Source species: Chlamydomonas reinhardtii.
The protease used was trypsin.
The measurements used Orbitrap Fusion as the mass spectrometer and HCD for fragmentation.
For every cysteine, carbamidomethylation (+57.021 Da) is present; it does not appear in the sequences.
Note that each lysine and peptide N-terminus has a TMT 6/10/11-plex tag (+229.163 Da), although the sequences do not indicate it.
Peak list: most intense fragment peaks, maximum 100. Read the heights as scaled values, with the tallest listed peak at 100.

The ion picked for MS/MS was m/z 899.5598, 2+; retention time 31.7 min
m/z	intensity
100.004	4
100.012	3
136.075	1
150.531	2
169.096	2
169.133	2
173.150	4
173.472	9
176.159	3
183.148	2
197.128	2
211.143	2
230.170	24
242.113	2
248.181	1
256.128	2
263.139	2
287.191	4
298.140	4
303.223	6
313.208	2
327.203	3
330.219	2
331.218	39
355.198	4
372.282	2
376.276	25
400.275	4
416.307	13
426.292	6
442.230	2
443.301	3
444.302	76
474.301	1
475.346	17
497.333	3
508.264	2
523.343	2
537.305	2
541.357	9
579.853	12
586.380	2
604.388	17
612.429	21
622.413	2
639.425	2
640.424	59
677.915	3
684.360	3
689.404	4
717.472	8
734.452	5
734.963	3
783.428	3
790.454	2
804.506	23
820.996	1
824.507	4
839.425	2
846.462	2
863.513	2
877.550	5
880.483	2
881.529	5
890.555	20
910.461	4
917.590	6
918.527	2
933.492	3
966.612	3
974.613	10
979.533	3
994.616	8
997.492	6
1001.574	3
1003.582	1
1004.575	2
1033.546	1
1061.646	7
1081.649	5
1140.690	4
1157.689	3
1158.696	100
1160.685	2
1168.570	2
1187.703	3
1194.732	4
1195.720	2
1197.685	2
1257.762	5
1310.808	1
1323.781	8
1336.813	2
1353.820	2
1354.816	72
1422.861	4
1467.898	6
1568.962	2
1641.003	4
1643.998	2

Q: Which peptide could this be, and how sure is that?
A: TLPVPSGISIEVK, probability 0.99

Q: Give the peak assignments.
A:
376.276 → y1
475.346 → y2
604.388 → y3
717.472 → y4
804.506 → y5
917.590 → y6
974.613 → y7
1061.646 → y8
1158.696 → y9
579.853 → y9 2+
1257.762 → y10
1354.816 → y11
677.915 → y11 2+
1467.898 → y12
734.452 → y12 2+
331.218 → b1
444.302 → b2
541.357 → b3
640.424 → b4
824.507 → b6
881.529 → b7
994.616 → b8
1081.649 → b9
1194.732 → b10
1323.781 → b11
1422.861 → b12
586.380 → y3-H2O
1140.690 → y9-H2O
1336.813 → y11-H2O
426.292 → b2-H2O
523.343 → b3-H2O
622.413 → b4-H2O
863.513 → b7-H2O
303.223 → a1
416.307 → a2
612.429 → a4
890.555 → p-H2O 2+
169.133 → int PV-CO
183.148 → int LP-CO
197.128 → int PV
211.143 → int LP
242.113 → int PSG
355.198 → int PSGI
442.230 → int PSGIS
230.170 → tag ion